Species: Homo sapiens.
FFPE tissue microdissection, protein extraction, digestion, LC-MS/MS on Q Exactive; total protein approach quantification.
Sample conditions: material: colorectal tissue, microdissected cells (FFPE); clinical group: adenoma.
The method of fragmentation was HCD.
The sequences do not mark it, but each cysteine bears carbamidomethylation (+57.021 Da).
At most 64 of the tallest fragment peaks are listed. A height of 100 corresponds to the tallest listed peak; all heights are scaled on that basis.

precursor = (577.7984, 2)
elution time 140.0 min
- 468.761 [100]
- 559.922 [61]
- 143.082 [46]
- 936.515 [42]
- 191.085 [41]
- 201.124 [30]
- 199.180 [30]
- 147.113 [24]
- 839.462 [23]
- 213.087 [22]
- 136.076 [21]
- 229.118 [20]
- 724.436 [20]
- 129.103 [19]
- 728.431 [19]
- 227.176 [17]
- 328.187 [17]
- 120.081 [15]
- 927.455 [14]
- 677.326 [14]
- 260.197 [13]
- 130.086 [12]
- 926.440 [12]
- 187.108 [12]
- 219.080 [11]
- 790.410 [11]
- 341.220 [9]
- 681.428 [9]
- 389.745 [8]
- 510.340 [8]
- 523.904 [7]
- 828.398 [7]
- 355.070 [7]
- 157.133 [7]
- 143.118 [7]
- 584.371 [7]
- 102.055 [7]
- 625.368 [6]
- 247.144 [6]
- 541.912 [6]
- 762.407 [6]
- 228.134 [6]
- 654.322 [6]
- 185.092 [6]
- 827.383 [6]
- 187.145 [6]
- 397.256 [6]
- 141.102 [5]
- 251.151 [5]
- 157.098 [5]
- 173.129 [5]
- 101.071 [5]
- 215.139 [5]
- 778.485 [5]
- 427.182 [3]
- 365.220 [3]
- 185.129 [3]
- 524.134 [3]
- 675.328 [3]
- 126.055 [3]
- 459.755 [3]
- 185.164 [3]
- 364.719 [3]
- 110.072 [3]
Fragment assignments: 147.113 is y1 +K; 260.197 is y2 +L; 397.256 is y3 +H; 510.340 is y4 +L; 625.368 is y5 +D; 724.436 is y6 +V; 839.462 is y7 +D; 936.515 is y8 +P; 468.761 is y8++; 219.080 is b2 +SM; 129.103 is y1-H2O; 130.086 is y1-NH3; 459.755 is y8-H2O++; 191.085 is a2; 328.187 is int VDL; 427.182 is int PDVD; 677.326 is int PDVDLH; 110.072 is imm(H)
Proposed sequence: SMPDVDLHLK
Est. probability: 99%
Mods: none
Elemental formula: C50H83N13O16S
Precursor error: +1.8 ppm
Explained intensity: 42%
Bonds covered: 8 of 9
Source protein: Neuroblast differentiation-associated protein AHNAK (AHNAK, Q09666)
Protein's organism: Homo sapiens
Measured neutral mass: 1153.582 Da